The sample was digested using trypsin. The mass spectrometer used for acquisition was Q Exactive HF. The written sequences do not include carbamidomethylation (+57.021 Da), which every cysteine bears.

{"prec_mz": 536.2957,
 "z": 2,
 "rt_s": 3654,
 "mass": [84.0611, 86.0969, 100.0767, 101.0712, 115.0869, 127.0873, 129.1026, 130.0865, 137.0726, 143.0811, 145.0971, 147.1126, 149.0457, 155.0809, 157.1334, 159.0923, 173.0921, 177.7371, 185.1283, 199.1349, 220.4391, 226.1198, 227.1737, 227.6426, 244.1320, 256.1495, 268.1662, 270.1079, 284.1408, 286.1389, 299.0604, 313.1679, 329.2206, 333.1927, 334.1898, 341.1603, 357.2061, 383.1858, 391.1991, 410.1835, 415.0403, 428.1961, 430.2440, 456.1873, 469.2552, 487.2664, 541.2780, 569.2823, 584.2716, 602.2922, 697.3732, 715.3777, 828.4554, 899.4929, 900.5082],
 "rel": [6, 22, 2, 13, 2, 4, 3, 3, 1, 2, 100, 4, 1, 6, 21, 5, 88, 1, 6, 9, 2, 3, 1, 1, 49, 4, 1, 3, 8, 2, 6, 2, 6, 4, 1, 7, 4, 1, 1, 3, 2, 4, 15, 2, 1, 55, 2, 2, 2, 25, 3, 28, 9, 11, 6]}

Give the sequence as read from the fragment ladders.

The neutral mass of the precursor (m/z 536.2957, 2+) is 1070.577 Da.

Starting from water plus a proton (19.018), the y series reads from the C-terminus:
y1 147.1126: +128.0948 = K
y2 333.1927: +186.0801 = W
y3 430.2440: +97.0513 = P
y4 487.2664: +57.0224 = G
y5 602.2922: +115.0258 = D
y6 715.3777: +113.0855 = L/I
y7 828.4554: +113.0777 = L/I
y8 899.4929: +71.0375 = A
Intact peptide (MH+) less the final y ion: 172.09 = a gap, perhaps A + T

b fragments, read from the N-terminus, starting with one proton (1.007):
b2 173.0921: +172.0848 = a gap, perhaps A + T
b3 244.1320: +71.0399 = A

So far the sequence reads {172.0848}ALLDGPWK, with masses in place of the unread parts. Any L could be I.

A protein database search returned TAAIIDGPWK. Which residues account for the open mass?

TA accounts for the 172.0848 gap (calc. 172.085).
Whole peptide: calculated 1070.576 Da, measured 1070.577.

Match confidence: secure, 99%
Annotation:
mz,ion
86.0969,imm(L/I)
115.0869,int AA-CO
129.1026,y1-H2O+
130.0865,y1-NH3+
143.0811,int AA
145.0971,a2+
147.1126,y1+
155.0809,b2-H2O+
157.1334,int AI-CO
159.0923,imm(W)
173.0921,b2+
185.1283,int AI
226.1198,b3-H2O+
227.1737,int II
244.1320,b3+
270.1079,int DGP
284.1408,int PW
286.1389,int IDG
333.1927,y2+
341.1603,int GPW
430.2440,y3+
456.1873,int DGPW
469.2552,y4-H2O+
487.2664,y4+
602.2922,y5+
697.3732,y6-H2O+
715.3777,y6+
828.4554,y7+
899.4929,y8+